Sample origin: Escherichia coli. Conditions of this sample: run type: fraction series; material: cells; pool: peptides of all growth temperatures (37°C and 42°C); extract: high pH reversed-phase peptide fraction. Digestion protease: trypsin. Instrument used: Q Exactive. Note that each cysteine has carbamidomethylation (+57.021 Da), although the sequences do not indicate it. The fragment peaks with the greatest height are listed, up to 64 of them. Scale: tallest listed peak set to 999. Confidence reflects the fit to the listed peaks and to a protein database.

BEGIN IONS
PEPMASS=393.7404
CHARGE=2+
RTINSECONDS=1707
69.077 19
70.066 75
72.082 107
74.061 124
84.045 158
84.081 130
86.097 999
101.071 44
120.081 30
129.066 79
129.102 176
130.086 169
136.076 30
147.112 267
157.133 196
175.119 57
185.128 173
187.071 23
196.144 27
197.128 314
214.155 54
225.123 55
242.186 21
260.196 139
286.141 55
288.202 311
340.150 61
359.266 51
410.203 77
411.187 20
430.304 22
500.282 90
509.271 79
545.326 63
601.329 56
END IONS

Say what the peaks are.
147.112: y1, 260.196: y2, 359.266: y3, 430.304: y4, 545.326: y5, 129.102: y1-H2O, 130.086: y1-NH3, 242.186: y2-H2O, 225.123: b2-NH3, 340.150: b3-NH3, 410.203: b4-H2O, 411.187: b4-NH3, 509.271: b5-H2O, 101.071: a1, 214.155: a2, 187.071: int DA, 286.141: int DAV, 72.082: imm V, 84.045: imm Q-NH3, 84.081: imm K-NH3, 86.097: imm L/I

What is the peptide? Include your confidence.
1. QIDAVLK (confident, 99%)

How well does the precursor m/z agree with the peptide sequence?
Expected m/z 393.7396; deviation +2.0 ppm.

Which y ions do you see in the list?
y1, y2, y3, y4 and y5.

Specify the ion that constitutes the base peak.
It is imm L/I at m/z 86.097: the immonium ion of leucine or isoleucine.